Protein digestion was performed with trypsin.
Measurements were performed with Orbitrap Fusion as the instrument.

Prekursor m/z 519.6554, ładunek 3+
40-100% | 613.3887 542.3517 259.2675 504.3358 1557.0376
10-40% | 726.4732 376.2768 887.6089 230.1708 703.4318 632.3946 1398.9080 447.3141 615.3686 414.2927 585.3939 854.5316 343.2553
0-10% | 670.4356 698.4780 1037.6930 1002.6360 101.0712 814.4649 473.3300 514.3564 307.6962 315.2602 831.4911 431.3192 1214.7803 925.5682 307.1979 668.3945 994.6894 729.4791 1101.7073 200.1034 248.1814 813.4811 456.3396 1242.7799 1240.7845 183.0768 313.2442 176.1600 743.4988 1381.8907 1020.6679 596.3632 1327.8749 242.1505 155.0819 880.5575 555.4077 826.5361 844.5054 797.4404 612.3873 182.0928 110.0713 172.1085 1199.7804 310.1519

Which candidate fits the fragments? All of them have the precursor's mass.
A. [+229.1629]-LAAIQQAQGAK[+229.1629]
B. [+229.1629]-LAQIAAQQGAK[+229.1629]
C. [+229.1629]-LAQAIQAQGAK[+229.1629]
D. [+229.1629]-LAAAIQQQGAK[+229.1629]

C ([+229.1629]-LAQAIQAQGAK[+229.1629]). Matched b and y ions by option: 11 for A, 10 for B, 13 for C and 7 for D.

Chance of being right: 99%
Peaks accounted for: y1 (376.2768); y2 (447.3141); y3 (504.3358); y4 (632.3946); y5 (703.4318); y6 (831.4911); b1 (343.2553); b2 (414.2927); b3 (542.3517); b4 (613.3887); b5 (726.4732); b6 (854.5316); b7 (925.5682); y4-NH3 (615.3686); y6-NH3 (814.4649); b4-NH3 (596.3632); a1 (315.2602); a3 (514.3564); a4 (585.3939); a5 (698.4780); a6 (826.5361); AQ-CO internal (172.1085); AQ internal (200.1034); IQ internal (242.1505); immonium Q (101.0712); cleaved tag (230.1708)